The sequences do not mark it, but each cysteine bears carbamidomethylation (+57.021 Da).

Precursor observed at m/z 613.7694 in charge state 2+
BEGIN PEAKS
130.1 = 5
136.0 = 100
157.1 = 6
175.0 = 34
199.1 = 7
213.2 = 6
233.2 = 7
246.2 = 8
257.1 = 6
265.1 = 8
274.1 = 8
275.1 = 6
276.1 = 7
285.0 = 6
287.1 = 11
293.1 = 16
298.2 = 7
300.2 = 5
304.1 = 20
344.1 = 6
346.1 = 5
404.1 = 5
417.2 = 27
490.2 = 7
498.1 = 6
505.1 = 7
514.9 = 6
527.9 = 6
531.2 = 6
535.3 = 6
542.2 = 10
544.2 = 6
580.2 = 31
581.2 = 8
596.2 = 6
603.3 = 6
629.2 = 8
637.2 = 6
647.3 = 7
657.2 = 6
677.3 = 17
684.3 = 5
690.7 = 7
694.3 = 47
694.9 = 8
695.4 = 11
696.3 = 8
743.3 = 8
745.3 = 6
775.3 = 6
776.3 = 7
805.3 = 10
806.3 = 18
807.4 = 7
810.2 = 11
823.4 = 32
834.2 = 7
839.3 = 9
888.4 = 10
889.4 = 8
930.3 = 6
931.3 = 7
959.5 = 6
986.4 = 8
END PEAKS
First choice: (pyro)-QEYENYIER, 99%
Elemental formula: C54H75N13O20 | Precursor error: -0.7 ppm | From protein: Protein translocase subunit SecA (secA, Q10VW7) | Organism: Trichodesmium erythraeum | Observed mass: 1225.524 Da
Interpreted peaks: 136.0 = Imm-Y; 157.1 = y(1)-H2O; 175.0 = y(1); 287.1 = y(2)-NH3; 304.1 = y(2); 404.1 = b(3); 417.2 = y(3); 505.1 = a(4); 580.2 = y(4); 581.2 = y(4) isotope; 629.2 = b(5)-H2O; 647.3 = b(5); 677.3 = y(5)-NH3; 694.3 = y(5); 805.3 = y(6)-H2O; 806.3 = y(6)-NH3; 807.4 = y(6)-NH3 isotope; 810.2 = b(6); 823.4 = y(6); 986.4 = y(7)

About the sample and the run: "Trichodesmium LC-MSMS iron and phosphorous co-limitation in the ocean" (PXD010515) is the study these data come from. This one is from Trichodesmium erythraeum IMS101. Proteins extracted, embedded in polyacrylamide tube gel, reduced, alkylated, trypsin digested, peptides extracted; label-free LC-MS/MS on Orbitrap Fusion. Experimental condition: strain: IMS101. Protease: trypsin. Measurements were performed with Orbitrap Fusion as the instrument. MS2 resolution: low (0.5 m/z tolerance).